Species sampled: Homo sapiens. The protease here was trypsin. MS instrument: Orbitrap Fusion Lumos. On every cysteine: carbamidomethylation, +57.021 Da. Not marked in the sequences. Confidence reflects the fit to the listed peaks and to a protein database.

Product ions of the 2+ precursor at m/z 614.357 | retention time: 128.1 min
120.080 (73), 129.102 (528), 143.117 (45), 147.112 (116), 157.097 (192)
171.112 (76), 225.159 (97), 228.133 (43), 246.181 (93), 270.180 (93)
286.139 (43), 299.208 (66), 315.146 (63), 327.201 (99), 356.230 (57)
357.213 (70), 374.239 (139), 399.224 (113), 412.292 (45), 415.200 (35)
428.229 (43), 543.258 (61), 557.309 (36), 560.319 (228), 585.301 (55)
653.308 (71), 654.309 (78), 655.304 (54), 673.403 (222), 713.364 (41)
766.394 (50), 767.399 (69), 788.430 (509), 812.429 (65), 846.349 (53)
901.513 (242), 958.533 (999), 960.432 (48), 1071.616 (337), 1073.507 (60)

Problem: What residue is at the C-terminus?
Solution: Lysine [K].

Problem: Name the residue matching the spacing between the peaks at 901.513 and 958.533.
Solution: The gap equals 57.020 and corresponds to glycine (G), which has a residue mass of 57.021.

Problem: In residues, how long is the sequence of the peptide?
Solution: The peptide has 11 residues.

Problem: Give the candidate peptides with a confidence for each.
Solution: GVLGLDLWQVK 99%

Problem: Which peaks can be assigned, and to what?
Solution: {"y1": 147.112, "y2": 246.181, "y3": 374.239, "y4": 560.319, "y5": 673.403, "y6": 788.430, "y7": 901.513, "y8": 958.533, "y9": 1071.616, "b2": 157.097, "b3": 270.180, "b4": 327.201, "y3-H2O": 356.230, "y3-NH3": 357.213, "a2": 129.102, "a4": 299.208, "int LG-CO": 143.117, "int LG": 171.112, "int QV": 228.133, "int GLD": 286.139, "int WQ": 315.146, "int LGLD": 399.224, "int LWQ": 428.229, "int DLWQ": 543.258}

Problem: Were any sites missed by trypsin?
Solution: None.

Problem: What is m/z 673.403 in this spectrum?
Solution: The m/z 673.403 peak is y5, meaning the last 5 residues (LWQVK), charge 1+.

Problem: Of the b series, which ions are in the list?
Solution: b2, b3 and b4.